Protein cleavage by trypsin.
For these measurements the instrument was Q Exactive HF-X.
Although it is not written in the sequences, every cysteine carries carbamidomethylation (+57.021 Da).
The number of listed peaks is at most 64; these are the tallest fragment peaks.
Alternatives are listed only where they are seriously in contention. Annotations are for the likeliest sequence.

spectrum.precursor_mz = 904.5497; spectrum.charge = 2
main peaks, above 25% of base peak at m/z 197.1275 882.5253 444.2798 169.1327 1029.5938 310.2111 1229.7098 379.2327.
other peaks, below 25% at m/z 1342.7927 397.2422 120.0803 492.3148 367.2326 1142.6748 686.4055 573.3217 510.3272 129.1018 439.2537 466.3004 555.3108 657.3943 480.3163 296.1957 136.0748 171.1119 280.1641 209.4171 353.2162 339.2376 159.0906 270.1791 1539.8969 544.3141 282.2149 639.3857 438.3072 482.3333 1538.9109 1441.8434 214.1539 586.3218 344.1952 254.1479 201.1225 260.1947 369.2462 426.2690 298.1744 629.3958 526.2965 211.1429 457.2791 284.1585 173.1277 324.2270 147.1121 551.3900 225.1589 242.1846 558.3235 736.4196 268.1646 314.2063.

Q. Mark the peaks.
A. internal-VP = 197.1275 | y8+ = 882.5253 | y4+ = 444.2798 | internal-VP-CO = 169.1327 | y9+ = 1029.5938 | internal-PVI = 310.2111 | y11+ = 1229.7098 | y12+ = 1342.7927 | internal-PVIS = 397.2422 | imm. F = 120.0803 | b4+ = 367.2326 | y10+ = 1142.6748 | y6+ = 686.4055 | y5+ = 573.3217 | internal-PVISL = 510.3272 | y1-H2O+ = 129.1018 | internal-PVIE = 439.2537 | b5+ = 466.3004 | y5-H2O+ = 555.3108 | internal-PVISLF = 657.3943 | internal-VPV = 296.1957 | b2+ = 171.1119 | internal-PSL-H2O = 280.1641 | internal-GVPV = 353.2162 | a4+ = 339.2376 | b3+ = 270.1791 | a5+ = 438.3072 | y14+ = 1538.9109 | internal-FPV = 344.1952 | internal-GVP = 254.1479 | internal-IS = 201.1225 | y2+ = 260.1947 | y4-H2O+ = 426.2690 | internal-PSL = 298.1744 | internal-LFPV = 457.2791 | internal-IS-CO = 173.1277 | y1+ = 147.1121 | a3+ = 242.1846 | internal-ISL = 314.2063

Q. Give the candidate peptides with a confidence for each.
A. LGVPVISLFPVIEPSLK (99%)

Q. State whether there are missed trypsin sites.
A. None.